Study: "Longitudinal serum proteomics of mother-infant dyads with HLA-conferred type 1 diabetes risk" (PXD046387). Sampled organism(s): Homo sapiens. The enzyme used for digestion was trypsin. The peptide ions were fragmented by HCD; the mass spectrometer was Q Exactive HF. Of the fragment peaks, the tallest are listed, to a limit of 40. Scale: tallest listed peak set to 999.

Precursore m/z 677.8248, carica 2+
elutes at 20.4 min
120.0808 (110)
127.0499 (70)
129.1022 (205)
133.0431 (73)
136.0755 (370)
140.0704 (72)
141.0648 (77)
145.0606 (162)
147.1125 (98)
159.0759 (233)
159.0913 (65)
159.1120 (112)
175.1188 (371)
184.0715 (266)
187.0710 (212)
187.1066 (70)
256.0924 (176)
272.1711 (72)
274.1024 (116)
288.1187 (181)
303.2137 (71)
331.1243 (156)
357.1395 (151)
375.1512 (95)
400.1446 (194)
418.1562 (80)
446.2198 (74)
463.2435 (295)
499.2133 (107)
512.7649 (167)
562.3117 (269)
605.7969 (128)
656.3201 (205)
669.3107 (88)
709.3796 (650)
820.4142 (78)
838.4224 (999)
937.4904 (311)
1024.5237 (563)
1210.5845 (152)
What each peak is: y1 = 175.1188, y2 = 303.2137, y3 = 463.2435, y4 = 562.3117, y5 = 709.3796, y6 = 838.4224, y7 = 937.4904, y8 = 1024.5237, y8(2+) = 512.7649, y10 = 1210.5845, y10(2+) = 605.7969, b1 = 145.0606, b3 = 331.1243, b4 = 418.1562, y3-NH3 = 446.2198, y6-H2O = 820.4142, b2-H2O = 184.0715, b4-H2O = 400.1446, b5-H2O = 499.2133, precursor-NH3(2+) = 669.3107, int GE-CO = 159.0759, int SV-CO = 159.1120, int GE = 187.0710, int SV = 187.1066, int GES-H2O = 256.0924, int GES = 274.1024, Imm-F = 120.0808, Imm-C(cam) = 133.0431
Ranked matches: {"[Carbamyl]-TGESVEFVC[Carbamidomethyl]KR": "very likely"}
Modifications: carbamylation on the N-terminus and carbamidomethylation on C9
Calculated mass: 1353.6347 Da
Backbone bonds with an ion: 9 of 10
From protein: Complement factor H (CFH, P08603)
Location: 1193-1203
Taxon: Homo sapiens